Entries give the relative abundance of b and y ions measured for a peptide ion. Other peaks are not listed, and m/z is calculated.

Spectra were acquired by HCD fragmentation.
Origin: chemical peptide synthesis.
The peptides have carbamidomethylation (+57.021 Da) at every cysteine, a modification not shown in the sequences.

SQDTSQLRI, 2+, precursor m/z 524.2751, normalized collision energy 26
216.098: 56 b2
288.203: 10 y2
331.125: 14 b3
401.287: 9 y3
432.173: 6 b4
458.728: 8 b8(2+)
480.759: 4 y8(2+)
519.205: 1 b5
529.346: 8 y4
616.378: 22 y5
647.263: 1 b6
717.425: 26 y6
760.347: 2 b7
832.452: 100 y7

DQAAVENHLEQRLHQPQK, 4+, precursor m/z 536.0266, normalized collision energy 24
147.113: 1 y1
244.093: 24 b2
315.130: 5 b3
372.224: 1 y3
386.167: 1 b4
509.943: 2 y12(3+)
517.796: 2 y8(2+)
552.957: 7 y13(3+)
582.318: 1 y9(2+)
585.980: 19 y14(3+)
609.659: 34 y15(3+)
633.338: 100 y16(3+)
638.860: 1 y10(2+)
707.389: 1 y11(2+)
764.411: 2 y12(2+)
828.932: 2 y13(2+)

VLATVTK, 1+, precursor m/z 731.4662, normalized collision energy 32
147.113: 25 y1
213.160: 74 b2
248.160: 92 y2
284.197: 49 b3
347.229: 66 y3
385.245: 100 b4
448.277: 74 y4
484.313: 30 b5
519.314: 72 y5
585.361: 13 b6
632.398: 21 y6

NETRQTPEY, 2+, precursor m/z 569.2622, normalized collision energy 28
182.081: 45 y1
244.093: 23 b2
365.678: 9 b6(2+)
408.177: 59 y3
414.204: 5 b7(2+)
478.725: 18 b8(2+)
501.242: 9 b4
629.300: 14 b5
730.348: 100 b6
793.384: 5 y6
894.432: 36 y7
956.443: 50 b8

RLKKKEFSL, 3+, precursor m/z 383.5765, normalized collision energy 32
132.102: 100 y1
219.134: 30 y2
263.695: 10 b4(2+)
270.192: 27 b2
327.742: 11 b5(2+)
392.264: 22 b6(2+)
398.287: 32 b3
465.798: 47 b7(2+)
509.314: 74 b8(2+)
526.382: 33 b4
623.340: 7 y5
654.477: 14 b5
783.520: 12 b6

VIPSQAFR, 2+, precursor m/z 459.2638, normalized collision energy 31
175.119: 6 y1
213.160: 11 b2
322.187: 3 y2
353.188: 76 y6(2+)
393.224: 6 y3
521.283: 16 y4
608.315: 39 y5
705.368: 100 y6

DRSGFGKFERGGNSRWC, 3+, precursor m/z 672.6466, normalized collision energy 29
179.048: 100 y1
496.728: 50 y8(2+)
619.307: 100 b11(2+)
872.902: 50 y15(2+)

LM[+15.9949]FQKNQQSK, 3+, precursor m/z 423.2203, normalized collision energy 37
147.113: 100 y1
234.145: 87 y2
261.127: 34 b2
362.203: 19 y3
366.704: 10 y6(2+)
490.262: 27 y4
504.267: 21 y8(2+)
604.305: 94 y5
732.400: 79 y6
860.458: 12 y7

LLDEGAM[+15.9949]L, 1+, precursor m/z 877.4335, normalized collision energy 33
227.175: 18 b2
279.137: 100 y2
342.202: 39 b3
350.174: 21 y3
407.196: 14 y4
471.245: 8 b4
528.266: 7 b5
536.238: 6 y5
599.304: 21 b6
651.265: 10 y6
746.339: 8 b7
764.349: 4 y7

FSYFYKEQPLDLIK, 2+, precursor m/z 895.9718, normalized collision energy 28
147.113: 57 y1
235.108: 29 b2
260.197: 57 y2
373.281: 57 y3
398.171: 71 b3
488.308: 14 y4
545.239: 43 b4
623.856: 14 y10(2+)
697.390: 57 y11(2+)
698.445: 86 y6
709.835: 57 b11(2+)
766.377: 14 b12(2+)
778.922: 57 y12(2+)
822.438: 43 y13(2+)
822.919: 43 b13(2+)
826.503: 29 y7
955.546: 86 y8
965.440: 29 b7
1083.641: 100 y9
1093.499: 57 b8
1246.704: 100 y10
1393.773: 43 y11
1418.663: 43 b11
1531.747: 29 b12
1644.831: 29 b13

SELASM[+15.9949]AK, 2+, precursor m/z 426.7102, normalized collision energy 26
147.113: 3 y1
217.082: 75 b2
218.150: 2 y2
318.673: 10 y6(2+)
330.166: 12 b3
365.185: 3 y3
401.203: 2 b4
452.217: 23 y4
523.254: 57 y5
636.339: 100 y6
765.381: 2 y7

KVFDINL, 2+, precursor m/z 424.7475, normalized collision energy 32
132.102: 30 y1
228.171: 8 b2
245.637: 1 b4(2+)
246.145: 10 y2
375.239: 17 b3
490.266: 100 b4
603.350: 24 b5
717.393: 7 b6

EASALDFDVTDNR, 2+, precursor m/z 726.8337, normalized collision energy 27
175.119: 3 y1
201.087: 10 b2
288.119: 10 b3
289.162: 18 y2
359.156: 13 b4
404.189: 8 y3
472.240: 7 b5
491.217: 2 y8(2+)
505.237: 28 y4
547.759: 3 y9(2+)
587.267: 5 b6
604.305: 22 y5
626.794: 3 y11(2+)
719.332: 37 y6
734.336: 2 b7
849.362: 3 b8
866.400: 46 y7
981.427: 100 y8
1094.511: 42 y9
1165.548: 13 y10
1252.580: 14 y11

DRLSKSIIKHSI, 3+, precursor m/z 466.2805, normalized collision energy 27
132.102: 17 y1
219.134: 67 y2
344.193: 33 b6(2+)
356.193: 50 y3
399.248: 50 y7(2+)
400.735: 33 b7(2+)
472.251: 33 b4
484.288: 33 y4
521.324: 33 b9(2+)
589.854: 33 b10(2+)
597.372: 67 y5
600.346: 100 b5
633.370: 33 b11(2+)